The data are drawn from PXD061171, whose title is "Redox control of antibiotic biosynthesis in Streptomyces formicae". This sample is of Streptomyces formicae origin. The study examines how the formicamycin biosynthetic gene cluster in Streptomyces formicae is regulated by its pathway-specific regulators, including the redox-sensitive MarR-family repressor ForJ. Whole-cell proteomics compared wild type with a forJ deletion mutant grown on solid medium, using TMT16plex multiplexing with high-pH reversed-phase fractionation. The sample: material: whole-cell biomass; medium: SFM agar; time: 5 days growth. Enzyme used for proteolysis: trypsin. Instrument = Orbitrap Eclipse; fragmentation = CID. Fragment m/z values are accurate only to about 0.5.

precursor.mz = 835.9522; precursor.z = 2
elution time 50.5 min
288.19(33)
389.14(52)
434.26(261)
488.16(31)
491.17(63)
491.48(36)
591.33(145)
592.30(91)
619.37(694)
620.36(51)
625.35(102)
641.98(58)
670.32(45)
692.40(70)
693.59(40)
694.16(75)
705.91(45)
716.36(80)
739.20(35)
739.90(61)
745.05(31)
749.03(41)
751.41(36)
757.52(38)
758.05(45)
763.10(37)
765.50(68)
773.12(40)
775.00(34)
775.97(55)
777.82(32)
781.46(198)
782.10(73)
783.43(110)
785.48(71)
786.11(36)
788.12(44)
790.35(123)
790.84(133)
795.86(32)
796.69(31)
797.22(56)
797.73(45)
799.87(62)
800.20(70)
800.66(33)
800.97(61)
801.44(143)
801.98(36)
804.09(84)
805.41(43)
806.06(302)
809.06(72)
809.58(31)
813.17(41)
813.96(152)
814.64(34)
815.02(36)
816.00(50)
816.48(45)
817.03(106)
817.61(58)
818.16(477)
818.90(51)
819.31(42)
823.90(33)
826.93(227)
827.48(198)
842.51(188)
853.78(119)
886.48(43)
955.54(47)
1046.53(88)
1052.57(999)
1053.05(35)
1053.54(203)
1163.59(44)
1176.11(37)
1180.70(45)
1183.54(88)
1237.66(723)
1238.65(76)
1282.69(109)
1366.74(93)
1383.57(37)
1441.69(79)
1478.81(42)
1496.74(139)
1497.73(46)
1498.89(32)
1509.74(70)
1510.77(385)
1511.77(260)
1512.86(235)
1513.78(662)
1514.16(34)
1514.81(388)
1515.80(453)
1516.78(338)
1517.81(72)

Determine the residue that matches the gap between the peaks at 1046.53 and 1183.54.
The step is 137.01; histidine (H) has residue mass 137.06 and matches it.

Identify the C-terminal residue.
That is arginine (R).

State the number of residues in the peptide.
12 residues.

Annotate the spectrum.
| m/z | ion |
|---|---|
| 288.19 | y_2 |
| 389.14 | y_3 |
| 625.35 | y_5 |
| 785.48 | y_6 |
| 842.51 | y_7 |
| 955.54 | y_8 |
| 1052.57 | y_9 |
| 1180.70 | y_10 |
| 1237.66 | y_11 |
| 434.26 | b_1 |
| 619.37 | b_3 |
| 716.36 | b_4 |
| 886.48 | b_6 |
| 1046.53 | b_7 |
| 1183.54 | b_8 |
| 1282.69 | b_9 |
| 1496.74 | b_11 |
| 1163.59 | y_10-NH3 |
| 1366.74 | b_10-NH3 |
| 1478.81 | b_11-H2O |
| 591.33 | a_3 |
| 801.44 | a_5 |
| 826.93 | p-H2O++ |
| 620.36 | b_3 iso1 |
| 1238.65 | y_11 iso1 |
| 1497.73 | b_11 iso1 |

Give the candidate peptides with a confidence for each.
[TMTpro]-EGQPIGC[Carbamidomethyl]HVTLR
Est. probability: 99%
Other candidates: none in contention